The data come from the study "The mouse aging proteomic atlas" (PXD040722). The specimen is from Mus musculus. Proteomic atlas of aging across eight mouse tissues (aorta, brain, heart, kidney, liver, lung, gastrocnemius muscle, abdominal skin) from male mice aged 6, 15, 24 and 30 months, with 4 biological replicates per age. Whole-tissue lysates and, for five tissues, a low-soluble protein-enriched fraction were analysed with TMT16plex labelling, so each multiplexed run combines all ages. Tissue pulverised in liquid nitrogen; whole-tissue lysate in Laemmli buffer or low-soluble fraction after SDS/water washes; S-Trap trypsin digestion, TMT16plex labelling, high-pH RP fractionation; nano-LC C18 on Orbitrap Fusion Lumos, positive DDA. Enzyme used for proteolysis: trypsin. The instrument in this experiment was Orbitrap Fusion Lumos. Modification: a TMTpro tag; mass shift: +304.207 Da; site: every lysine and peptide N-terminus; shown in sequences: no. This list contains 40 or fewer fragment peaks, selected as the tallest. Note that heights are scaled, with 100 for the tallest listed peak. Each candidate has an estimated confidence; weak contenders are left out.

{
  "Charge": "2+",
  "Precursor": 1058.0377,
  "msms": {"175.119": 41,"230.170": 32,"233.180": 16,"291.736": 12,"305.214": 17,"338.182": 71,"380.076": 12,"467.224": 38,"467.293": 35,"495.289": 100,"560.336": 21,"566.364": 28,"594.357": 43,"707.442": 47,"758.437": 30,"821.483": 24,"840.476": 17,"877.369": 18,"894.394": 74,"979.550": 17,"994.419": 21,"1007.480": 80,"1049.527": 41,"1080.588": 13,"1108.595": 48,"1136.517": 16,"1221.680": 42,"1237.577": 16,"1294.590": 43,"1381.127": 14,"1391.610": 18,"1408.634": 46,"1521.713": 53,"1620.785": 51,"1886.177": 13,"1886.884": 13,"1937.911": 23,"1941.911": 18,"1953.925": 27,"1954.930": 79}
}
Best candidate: W(+3.99)VLNGTELPNSEEYR (strong, 90%)
Formula: C87[13C]7H144N22[15N]2O31
Intensity explained: 74%
Cleavages seen: 11 of 14
Source protein: Titin (Ttn, A2ASS6)
Residues: 34859-34873
Protein's organism: Mus musculus
What each peak is: 495.289 -> b1, 1007.480 -> y8, 894.394 -> y7, 338.182 -> y2, 1521.713 -> y13, 1620.785 -> y14, 1108.595 -> b7, 707.442 -> b3, 1408.634 -> y12, 1294.590 -> y11, 594.357 -> b2, 1221.680 -> b8, 175.119 -> y1, 1049.527 -> parent-NH3^2+, 467.224 -> y3, 467.293 -> a1, 566.364 -> a2, 821.483 -> b4, 877.369 -> y7-NH3, 1391.610 -> y12-NH3, 305.214 -> whole tag, 979.550 -> b6, 1237.577 -> y10, 1136.517 -> y9